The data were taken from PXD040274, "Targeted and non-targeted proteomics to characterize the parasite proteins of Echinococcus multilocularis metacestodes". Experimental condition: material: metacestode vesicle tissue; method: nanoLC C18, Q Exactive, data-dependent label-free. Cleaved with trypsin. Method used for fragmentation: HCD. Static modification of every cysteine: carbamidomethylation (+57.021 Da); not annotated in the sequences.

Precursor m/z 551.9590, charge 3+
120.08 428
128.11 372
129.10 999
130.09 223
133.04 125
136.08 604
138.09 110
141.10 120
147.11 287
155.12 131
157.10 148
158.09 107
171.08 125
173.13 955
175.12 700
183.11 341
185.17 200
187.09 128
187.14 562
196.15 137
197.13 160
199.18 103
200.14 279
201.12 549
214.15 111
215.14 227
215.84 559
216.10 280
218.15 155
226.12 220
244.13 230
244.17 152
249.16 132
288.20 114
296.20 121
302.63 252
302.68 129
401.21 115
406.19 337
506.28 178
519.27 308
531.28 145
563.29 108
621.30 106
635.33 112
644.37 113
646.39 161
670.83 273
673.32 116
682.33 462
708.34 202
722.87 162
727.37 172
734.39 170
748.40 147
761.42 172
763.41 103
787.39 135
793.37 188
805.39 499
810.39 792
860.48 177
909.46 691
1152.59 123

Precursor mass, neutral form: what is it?
M = (m/z − 1.00728) × 3 = 1652.855 Da.

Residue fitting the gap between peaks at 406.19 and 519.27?
Spacing 113.08 -> leucine or isoleucine (L/I), residue mass 113.08.

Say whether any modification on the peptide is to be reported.
No modification to report.

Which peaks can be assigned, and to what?
173.13,a2+
810.39,y6+
175.12,y1+
909.46,y7+
136.08,Imm-Y
201.12,b2+
682.33,y5+
183.11,b2-H2O+
406.19,y3+
519.27,y4+
670.83,y11++
793.37,y6-NH3+
727.37,y12++
133.04,Imm-C(cam)
1152.59,y9+
296.20,b3-H2O+
158.09,y1-NH3+

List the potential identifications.
VTLSTDKVQYIACR, 99%
Likely also present: VGLQAHQIPSDMVTR, charge 3, m/z 551.29; its peaks: b2+ 157.10, y4+ 506.28, y5+ 621.30, y6+ 708.34, b7+ 734.39, y7+ 805.39